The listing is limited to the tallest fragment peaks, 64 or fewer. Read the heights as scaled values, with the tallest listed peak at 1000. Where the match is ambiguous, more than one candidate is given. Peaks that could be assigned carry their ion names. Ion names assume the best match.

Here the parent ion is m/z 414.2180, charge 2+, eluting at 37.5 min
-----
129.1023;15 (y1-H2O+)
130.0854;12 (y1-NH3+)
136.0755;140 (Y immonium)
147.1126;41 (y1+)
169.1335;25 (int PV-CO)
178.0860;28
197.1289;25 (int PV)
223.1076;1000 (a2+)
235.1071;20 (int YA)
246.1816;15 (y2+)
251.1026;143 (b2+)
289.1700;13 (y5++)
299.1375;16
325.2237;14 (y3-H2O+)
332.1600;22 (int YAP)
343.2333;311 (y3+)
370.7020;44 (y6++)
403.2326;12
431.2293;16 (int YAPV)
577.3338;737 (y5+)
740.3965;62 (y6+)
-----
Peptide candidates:
1) SYYAPVK - 99%
Share of listed intensity explained: 98%
Bonds covered: 5 of 6
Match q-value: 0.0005
Species: Schizosaccharomyces pombe
Residues the ladder does not order: Y3-A4

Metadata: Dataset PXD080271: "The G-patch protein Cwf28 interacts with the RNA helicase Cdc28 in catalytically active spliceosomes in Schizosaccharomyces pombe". In terms of species, the sample is from Schizosaccharomyces pombe. Tandem affinity purification of Cwf28-TAP complexes; DTT reduction, iodoacetamide alkylation, overnight trypsin digestion, C18 microtip cleanup; nanoLC C18 60-min gradient on Orbitrap Elite, DDA Top15 HCD; technical duplicates; MaxQuant iBAQ. Conditions of this sample: strain: h- cwf28-TAP::KanMX4; genotype: Cwf28 C-terminally TAP-tagged; material: tandem affinity purification eluate from cells; treatment: bait: Cwf28-TAP; medium: YE + 5S, 32 °C; extract: tandem affinity purification, tryptic digest. The proteins were cleaved with trypsin. Acquisition: HCD on LTQ Orbitrap Elite.